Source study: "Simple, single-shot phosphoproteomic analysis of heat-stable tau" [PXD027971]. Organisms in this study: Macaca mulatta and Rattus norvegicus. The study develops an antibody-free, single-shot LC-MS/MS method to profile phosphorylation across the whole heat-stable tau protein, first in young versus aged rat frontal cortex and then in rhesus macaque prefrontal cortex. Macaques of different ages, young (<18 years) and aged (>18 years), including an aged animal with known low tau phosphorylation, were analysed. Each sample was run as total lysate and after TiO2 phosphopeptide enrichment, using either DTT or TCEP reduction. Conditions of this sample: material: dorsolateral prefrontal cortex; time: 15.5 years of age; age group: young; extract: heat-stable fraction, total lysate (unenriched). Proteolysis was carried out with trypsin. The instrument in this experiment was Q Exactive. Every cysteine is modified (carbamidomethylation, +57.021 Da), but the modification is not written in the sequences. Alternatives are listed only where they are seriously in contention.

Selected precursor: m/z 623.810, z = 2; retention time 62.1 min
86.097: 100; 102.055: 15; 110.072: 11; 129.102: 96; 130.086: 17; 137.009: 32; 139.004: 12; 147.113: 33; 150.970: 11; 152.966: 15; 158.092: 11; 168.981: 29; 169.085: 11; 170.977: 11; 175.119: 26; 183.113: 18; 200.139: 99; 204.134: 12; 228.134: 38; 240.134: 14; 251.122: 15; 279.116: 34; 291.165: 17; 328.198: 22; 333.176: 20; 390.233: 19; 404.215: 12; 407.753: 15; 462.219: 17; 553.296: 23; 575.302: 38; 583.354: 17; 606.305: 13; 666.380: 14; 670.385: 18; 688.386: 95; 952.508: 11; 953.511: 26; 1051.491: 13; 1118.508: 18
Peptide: KGDLQ(+0.98)WNAGEK
How sure: tentative, 40%
Not ruled out: KGDLQWN(+0.98)AGEK [doubtful, 30%]; something else [doubtful, 30%]
Same sequence; the site is what is uncertain.
Ion assignments, assuming the first:
86.097: 100 = immonium L/I; 102.055: 15 = immonium E; 110.072: 11 = unknown; 129.102: 96 = y1-H2O+; 130.086: 17 = y1-NH3+; 137.009: 32 = unknown; 139.004: 12 = unknown; 147.113: 33 = y1+; 150.970: 11 = unknown; 152.966: 15 = unknown; 158.092: 11 = unknown; 168.981: 29 = unknown; 169.085: 11 = unknown; 170.977: 11 = unknown; 175.119: 26 = unknown; 183.113: 18 = unknown; 200.139: 99 = unknown; 204.134: 12 = unknown; 228.134: 38 = unknown; 240.134: 14 = unknown; 251.122: 15 = y5-NH3++; 279.116: 34 = unknown; 291.165: 17 = unknown; 328.198: 22 = unknown; 333.176: 20 = y3+; 390.233: 19 = unknown; 404.215: 12 = y4+; 407.753: 15 = unknown; 462.219: 17 = unknown; 553.296: 23 = unknown; 575.302: 38 = unknown; 583.354: 17 = unknown; 606.305: 13 = unknown; 666.380: 14 = unknown; 670.385: 18 = unknown; 688.386: 95 = unknown; 952.508: 11 = unknown; 953.511: 26 = unknown; 1051.491: 13 = unknown; 1118.508: 18 = y10+